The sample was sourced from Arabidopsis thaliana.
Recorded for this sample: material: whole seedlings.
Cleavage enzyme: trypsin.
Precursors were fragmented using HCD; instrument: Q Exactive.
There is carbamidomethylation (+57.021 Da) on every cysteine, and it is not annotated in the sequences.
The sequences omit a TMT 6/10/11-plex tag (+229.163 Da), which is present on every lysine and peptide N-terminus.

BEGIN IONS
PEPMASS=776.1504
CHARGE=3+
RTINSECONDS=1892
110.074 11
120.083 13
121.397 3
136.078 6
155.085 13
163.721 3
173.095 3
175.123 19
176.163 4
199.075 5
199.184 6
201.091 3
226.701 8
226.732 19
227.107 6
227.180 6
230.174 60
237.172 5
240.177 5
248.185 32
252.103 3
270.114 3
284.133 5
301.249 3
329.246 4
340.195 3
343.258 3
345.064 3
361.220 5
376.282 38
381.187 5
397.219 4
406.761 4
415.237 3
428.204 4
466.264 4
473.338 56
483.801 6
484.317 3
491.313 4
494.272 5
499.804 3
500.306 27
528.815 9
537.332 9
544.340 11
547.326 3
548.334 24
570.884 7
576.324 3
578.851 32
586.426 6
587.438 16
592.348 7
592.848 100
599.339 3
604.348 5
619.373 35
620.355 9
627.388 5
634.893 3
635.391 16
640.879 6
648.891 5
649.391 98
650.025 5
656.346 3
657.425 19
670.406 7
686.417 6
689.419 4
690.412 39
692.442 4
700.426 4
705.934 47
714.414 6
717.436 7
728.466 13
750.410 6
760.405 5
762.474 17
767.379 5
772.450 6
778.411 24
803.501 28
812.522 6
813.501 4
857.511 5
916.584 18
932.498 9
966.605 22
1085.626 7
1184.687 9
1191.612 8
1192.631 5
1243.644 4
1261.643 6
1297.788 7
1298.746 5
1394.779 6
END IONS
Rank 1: KPAEDGQLIILAAGDK (almost certain, 99%)
Modified residues: only the fixed ones
Calculated mass: 2325.3876 Da
Explained intensity: 49%
Cleavages seen: 12 of 15
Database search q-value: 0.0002
Residues the ladder does not order: P2-D5
Annotation: int. AE-CO at 173.10 | int. LI-CO at 199.18 | int. AE at 201.09 | int. LI at 227.18 | intact tag at 230.17 | y1 at 376.28 | y2 at 491.31 | b5++ at 500.31 | b6++ at 528.82 | y3 at 548.33 | b1 at 587.44 | b7++ at 592.85 | y4 at 619.37 | b8-NH3++ at 640.88 | b8++ at 649.39 | y5 at 690.41 | b9++ at 705.93 | b10++ at 762.47 | y6 at 803.50 | y7 at 916.58 | b7 at 1184.69 | b8 at 1297.79